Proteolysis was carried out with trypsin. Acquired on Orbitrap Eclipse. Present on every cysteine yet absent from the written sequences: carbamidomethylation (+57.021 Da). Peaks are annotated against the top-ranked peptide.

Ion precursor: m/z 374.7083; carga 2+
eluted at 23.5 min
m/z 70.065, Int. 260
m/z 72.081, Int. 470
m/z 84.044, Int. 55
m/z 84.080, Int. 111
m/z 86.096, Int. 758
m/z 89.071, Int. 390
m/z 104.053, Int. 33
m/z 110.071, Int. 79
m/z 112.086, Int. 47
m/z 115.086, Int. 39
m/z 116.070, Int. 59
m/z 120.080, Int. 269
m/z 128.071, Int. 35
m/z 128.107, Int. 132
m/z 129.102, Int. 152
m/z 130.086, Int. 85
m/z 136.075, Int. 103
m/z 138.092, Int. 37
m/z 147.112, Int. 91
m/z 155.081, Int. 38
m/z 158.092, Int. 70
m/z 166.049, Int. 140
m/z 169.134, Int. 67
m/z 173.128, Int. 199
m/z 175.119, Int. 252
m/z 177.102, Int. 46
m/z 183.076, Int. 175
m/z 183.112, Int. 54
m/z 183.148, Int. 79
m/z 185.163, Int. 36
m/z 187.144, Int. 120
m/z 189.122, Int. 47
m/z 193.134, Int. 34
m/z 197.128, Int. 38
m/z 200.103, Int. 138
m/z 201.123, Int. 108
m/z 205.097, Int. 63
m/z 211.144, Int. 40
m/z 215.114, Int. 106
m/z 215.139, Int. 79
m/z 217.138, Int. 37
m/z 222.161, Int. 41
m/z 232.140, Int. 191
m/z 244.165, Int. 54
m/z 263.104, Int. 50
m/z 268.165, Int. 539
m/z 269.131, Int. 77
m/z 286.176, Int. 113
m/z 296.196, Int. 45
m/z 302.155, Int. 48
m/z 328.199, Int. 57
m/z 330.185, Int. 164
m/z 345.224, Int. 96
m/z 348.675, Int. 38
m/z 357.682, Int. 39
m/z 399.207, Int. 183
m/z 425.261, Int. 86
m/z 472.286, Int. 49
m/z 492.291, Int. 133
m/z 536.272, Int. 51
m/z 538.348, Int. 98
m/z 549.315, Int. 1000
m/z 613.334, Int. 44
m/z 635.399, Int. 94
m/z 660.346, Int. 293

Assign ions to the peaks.
175.119: y1+
232.140: y2+
345.224: y3+
492.291: y4+
549.315: y5+
200.103: b2+
158.092: y1-NH3+
215.114: y2-NH3+
328.199: y3-NH3+
660.346: y6-NH3+
183.076: b2-NH3+
177.102: int. GF-CO
205.097: int. GF
84.044: immonium Q-NH3
86.096: immonium L/I
112.086: immonium R-NH3
120.080: immonium F

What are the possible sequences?
1) AQGFLGR - very strong, 99%

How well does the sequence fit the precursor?
The error is -1.0 ppm relative to the theoretical m/z of 374.7087.

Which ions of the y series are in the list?
y1, y2, y3, y4 and y5.

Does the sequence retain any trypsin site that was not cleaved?
Zero missed sites.

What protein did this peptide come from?
Zinc carboxypeptidase, putative (TGME49_253170, S8FDR8), residues 1806 to 1812; the same sequence is also encoded elsewhere (other genes: 1).